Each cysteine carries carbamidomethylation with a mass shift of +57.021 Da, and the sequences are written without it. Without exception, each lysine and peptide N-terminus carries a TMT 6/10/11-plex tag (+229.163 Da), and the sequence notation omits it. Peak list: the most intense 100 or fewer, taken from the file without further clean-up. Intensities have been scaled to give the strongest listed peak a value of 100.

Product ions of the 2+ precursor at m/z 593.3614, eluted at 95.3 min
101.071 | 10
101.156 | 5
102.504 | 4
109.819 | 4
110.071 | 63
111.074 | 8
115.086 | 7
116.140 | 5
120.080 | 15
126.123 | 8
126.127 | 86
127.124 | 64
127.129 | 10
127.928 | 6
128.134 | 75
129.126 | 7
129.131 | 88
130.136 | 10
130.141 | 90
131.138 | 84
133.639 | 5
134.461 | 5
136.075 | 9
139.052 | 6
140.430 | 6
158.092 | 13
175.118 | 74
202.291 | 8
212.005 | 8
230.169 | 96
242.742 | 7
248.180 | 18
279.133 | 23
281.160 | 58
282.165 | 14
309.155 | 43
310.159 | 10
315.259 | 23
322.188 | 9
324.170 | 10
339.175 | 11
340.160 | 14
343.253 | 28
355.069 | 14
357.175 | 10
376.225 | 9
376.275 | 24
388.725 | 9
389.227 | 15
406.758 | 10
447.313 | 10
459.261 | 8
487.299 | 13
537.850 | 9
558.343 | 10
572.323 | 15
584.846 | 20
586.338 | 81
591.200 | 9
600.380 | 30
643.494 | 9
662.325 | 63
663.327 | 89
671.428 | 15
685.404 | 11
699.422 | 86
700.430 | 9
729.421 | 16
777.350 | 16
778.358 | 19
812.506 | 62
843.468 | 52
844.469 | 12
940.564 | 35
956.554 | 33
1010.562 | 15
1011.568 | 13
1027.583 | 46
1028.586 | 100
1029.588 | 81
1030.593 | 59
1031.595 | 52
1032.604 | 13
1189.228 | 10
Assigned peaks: 101.071 imm. Q, 126.123 tag reporter, 126.127 tag reporter, 127.124 tag reporter, 127.129 tag reporter, 128.134 tag reporter, 129.126 tag reporter, 129.131 tag reporter, 130.136 tag reporter, 130.141 tag reporter, 131.138 tag reporter, 158.092 y1-NH3+, 175.118 y1+, 230.169 cleaved tag, 315.259 a1+, 343.253 b1+, 357.175 int(NEI), 487.299 y4+, 558.343 a3+, 584.846 p-NH3++, 586.338 b3+, 600.380 y5+, 671.428 a4+, 699.422 b4+, 700.430 b4+ 13C, 729.421 y6+, 812.506 b5+, 843.468 y7+, 844.469 y7+ 13C, 940.564 b6+
Proposed peptide: LNEILQAR
Confidence in the match: 99%
Runners-up: none
Modified residues: only the fixed ones
Formula: C49[13C]4H93N14[15N]O15
Theoretical neutral mass: 1184.7080 Da
Error: +0.2 ppm
Share of listed intensity explained: 52%
Bond coverage: 7 of 7
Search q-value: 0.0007
Source protein: Eukaryotic translation initiation factor 3 subunit C (LOC101090225, A0ABI7ZZD1)
Protein's organism: Felis catus
Observed mass: 1184.708 Da
Order taken from the database: none

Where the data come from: The analysed material came from Felis catus. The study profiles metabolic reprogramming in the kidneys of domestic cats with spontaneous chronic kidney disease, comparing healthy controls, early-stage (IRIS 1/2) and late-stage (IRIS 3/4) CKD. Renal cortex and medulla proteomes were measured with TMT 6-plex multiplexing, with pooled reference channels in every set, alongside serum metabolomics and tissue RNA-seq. Experimental condition: material: kidney cortex. Digestion enzyme: trypsin. Run on Orbitrap Fusion Lumos.